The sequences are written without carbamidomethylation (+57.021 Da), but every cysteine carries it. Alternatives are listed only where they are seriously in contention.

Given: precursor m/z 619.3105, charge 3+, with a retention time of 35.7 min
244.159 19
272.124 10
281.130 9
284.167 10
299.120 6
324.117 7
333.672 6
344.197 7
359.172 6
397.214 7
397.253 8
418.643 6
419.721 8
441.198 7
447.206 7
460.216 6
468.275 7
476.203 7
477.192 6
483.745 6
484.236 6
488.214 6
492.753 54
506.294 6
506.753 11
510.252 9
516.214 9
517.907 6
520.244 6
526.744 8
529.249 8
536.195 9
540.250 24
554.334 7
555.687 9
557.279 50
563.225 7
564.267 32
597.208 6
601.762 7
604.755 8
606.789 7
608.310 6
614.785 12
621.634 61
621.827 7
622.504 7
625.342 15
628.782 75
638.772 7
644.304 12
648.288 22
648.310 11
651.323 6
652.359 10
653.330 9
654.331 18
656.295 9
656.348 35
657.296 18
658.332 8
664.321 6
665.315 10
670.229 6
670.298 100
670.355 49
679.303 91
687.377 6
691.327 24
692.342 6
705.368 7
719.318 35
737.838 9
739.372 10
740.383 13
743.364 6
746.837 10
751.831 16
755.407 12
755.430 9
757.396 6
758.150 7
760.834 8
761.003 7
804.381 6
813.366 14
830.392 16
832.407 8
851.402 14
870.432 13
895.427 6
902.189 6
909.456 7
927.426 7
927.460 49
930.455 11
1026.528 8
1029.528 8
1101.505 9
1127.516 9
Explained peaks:
m/z 284.17: y2
m/z 397.25: y3
m/z 656.35: y5
m/z 755.41: y6
m/z 870.43: y7
m/z 927.46: y8
m/z 1026.53: y9
m/z 557.28: b4
m/z 670.36: b5
m/z 830.39: b6
m/z 1101.51: b9
m/z 909.46: y8-H2O
m/z 540.25: b4-NH3
m/z 652.36: b5-H2O
m/z 653.33: b5-NH3
m/z 813.37: b6-NH3
m/z 359.17: internal-VVC
Possible peptides:
1) KWQNLCVGDVVCLHK | high
PTMs: only the fixed ones
Chemical formula: C81H130N24O22S2
Precursor error: -7.3 ppm
Intensity explained: 23%
Cleavages seen: 9 of 14
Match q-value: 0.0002
Observed mass: 1854.910 Da

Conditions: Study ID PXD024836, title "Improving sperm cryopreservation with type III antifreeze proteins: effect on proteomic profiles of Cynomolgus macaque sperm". Conditions of this sample: organism: Macaca fascicularis; material: sperm. Enzymatic digestion was performed using trypsin. Instrument | timsTOF Pro.